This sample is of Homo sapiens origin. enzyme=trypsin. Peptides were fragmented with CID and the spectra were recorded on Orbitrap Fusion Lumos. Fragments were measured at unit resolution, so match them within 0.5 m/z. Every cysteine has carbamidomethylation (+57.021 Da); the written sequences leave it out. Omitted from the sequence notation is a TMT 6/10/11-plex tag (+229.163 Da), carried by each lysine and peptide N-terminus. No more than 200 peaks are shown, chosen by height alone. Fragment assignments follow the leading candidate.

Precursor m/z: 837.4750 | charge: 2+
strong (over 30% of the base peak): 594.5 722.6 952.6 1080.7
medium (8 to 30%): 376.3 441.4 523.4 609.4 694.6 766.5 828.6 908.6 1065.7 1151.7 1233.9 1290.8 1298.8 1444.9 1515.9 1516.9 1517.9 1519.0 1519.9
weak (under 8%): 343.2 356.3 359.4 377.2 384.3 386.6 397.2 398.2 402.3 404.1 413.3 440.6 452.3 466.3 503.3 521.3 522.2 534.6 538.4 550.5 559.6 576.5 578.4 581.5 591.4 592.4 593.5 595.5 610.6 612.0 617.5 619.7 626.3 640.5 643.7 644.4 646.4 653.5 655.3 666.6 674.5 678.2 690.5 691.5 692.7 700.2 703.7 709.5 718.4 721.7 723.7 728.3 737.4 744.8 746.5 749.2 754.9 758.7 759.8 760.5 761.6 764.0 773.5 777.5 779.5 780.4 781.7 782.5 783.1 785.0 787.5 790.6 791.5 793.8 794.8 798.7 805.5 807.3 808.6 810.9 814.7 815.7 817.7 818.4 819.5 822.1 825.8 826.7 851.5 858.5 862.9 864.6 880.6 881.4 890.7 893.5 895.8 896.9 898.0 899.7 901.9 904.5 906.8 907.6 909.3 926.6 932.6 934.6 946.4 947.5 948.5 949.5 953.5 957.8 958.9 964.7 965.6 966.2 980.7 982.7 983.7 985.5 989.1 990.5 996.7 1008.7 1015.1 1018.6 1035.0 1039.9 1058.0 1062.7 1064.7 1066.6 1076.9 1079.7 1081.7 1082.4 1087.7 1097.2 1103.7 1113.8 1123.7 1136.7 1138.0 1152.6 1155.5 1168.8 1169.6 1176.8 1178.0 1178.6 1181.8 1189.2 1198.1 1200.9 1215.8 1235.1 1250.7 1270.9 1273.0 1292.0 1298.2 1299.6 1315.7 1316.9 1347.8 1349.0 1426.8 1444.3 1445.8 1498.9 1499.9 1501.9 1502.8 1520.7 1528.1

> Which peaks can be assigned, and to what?
y(1) 376.3, y(1) isotope 377.2, b(2) 384.3, a(3) 413.3, b(3) 441.4, y(2) 523.4, a(5) 581.5, y(3) 594.5, y(3) isotope 595.5, b(5) 609.4, b(5) isotope 610.6, a(6) 694.6, y(4) 709.5, b(6) 722.6, b(6) isotope 723.7, y(5) 766.5, precursor-H2O 2+ 828.6, a(7) 880.6, b(7) 908.6, b(8)-H2O 947.5, b(8)-H2O isotope 948.5, y(6) 952.6, y(6) isotope 953.5, b(8) 965.6, y(7) 1065.7, y(7) isotope 1066.6, b(9) 1080.7, b(9) isotope 1081.7, y(8) 1136.7, b(10) 1151.7, b(10) isotope 1152.6, y(9) 1233.9, a(11) 1270.9, y(10) 1290.8, y(10) isotope 1292.0, b(11) 1298.8, y(11) 1347.8, y(11) isotope 1349.0

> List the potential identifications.
1) PGGPALWGDAFK [99%]

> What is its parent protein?
Protein NipSnap homolog 3A (NIPSNAP3A, Q9UFN0), residues 155 to 166.

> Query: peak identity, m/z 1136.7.
m/z 1136.7 is due to y(8), that is, the last 8 residues (ALWGDAFK), charge 1+.

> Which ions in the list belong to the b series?
b2, b3, b5, b6, b7, b8, b9, b10 and b11.